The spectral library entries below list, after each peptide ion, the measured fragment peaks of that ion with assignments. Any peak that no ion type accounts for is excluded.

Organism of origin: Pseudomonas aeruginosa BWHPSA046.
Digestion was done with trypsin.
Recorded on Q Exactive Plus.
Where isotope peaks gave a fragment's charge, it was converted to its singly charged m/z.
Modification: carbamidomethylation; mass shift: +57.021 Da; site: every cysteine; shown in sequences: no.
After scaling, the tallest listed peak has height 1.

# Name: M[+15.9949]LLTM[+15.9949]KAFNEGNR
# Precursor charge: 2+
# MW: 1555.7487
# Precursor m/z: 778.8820
|| mz || abundance || assignment ||
|| 112.086 || 0.170 || imm R-NH3 ||
|| 120.081 || 0.301 || imm F ||
|| 175.119 || 0.474 || y1+ ||
|| 233.132 || 0.679 || a2+ ||
|| 261.127 || 0.888 || b2+ ||
|| 310.212 || 0.295 || b3-CH4SO+ ||
|| 346.182 || 0.434 || y3+ ||
|| 374.211 || 1.000 || b3+ ||
|| 935.468 || 0.219 || y8+ ||
|| 1082.513 || 0.346 || y9+ ||
|| 1119.557 || 0.261 || y10-CH4SO+ ||
|| 1166.537 || 0.420 || y10-NH3+ ||
|| 1183.538 || 0.404 || y10+ ||
|| 1296.626 || 0.180 || y11+ ||
ID confidence: firm

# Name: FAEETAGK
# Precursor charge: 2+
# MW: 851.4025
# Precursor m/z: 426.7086
|| mz || abundance || assignment ||
|| 74.061 || 0.061 || imm T ||
|| 84.045 || 0.042 || imm E-H2O ||
|| 84.081 || 0.232 || imm K-NH3 ||
|| 102.056 || 0.045 || imm E ||
|| 120.081 || 1.000 || imm F ||
|| 129.102 || 0.327 || y1-H2O+ ||
|| 130.086 || 0.096 || y1-NH3+ ||
|| 147.113 || 0.127 || y1+ ||
|| 191.117 || 0.313 || a2+ ||
|| 204.134 || 0.114 || y2+ ||
|| 219.112 || 0.124 || b2+ ||
|| 376.217 || 0.067 || y4+ ||
|| 505.265 || 0.087 || y5+ ||
|| 634.304 || 0.180 || y6+ ||
|| 705.341 || 0.227 || y7+ ||
ID confidence: firm

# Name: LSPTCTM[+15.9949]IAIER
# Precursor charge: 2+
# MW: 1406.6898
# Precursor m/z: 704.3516
|| mz || abundance || assignment ||
|| 158.092 || 0.051 || y1-NH3+ ||
|| 173.128 || 0.060 || a2+ ||
|| 175.119 || 0.277 || y1+ ||
|| 201.124 || 0.090 || b2+ ||
|| 417.248 || 0.070 || y3+ ||
|| 505.248 || 0.046 || y8++ ||
|| 595.288 || 0.056 || y10-H2O++ ||
|| 601.371 || 0.053 || y5+ ||
|| 647.813 || 0.112 || y11++ ||
|| 748.402 || 0.044 || y6+ ||
|| 785.450 || 0.048 || y7-CH4SO+ ||
|| 849.450 || 0.093 || y7+ ||
|| 945.485 || 0.092 || y8-CH4SO+ ||
|| 991.482 || 0.056 || y8-H2O+ ||
|| 992.492 || 0.057 || y8-H2O+ 13C ||
|| 1009.486 || 0.194 || y8+ ||
|| 1110.523 || 0.146 || y9+ ||
|| 1189.571 || 0.046 || y10-H2O+ ||
|| 1207.579 || 1.000 || y10+ ||
ID confidence: firm